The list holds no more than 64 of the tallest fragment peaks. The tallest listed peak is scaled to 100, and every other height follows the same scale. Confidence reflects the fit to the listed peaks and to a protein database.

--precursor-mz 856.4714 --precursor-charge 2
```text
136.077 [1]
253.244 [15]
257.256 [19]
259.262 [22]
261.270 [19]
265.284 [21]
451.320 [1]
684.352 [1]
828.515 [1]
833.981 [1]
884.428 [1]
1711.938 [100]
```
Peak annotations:
451.320: y1
828.515: y4
684.352: b3
884.428: b5
1711.938: prec
136.077: Y immonium
Best match: (+304.21)-YSEAETLYK(+304.21) 0.90
Calculated monoisotopic mass: 1710.9325 Da
Precursor mass error: -2.5 ppm
Bonds covered: 3 of 8

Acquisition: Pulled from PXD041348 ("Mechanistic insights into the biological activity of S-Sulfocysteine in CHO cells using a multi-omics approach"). The origin of the sample is Cricetulus griseus. Proteolysis: trypsin. Analysis was carried out on timsTOF Pro.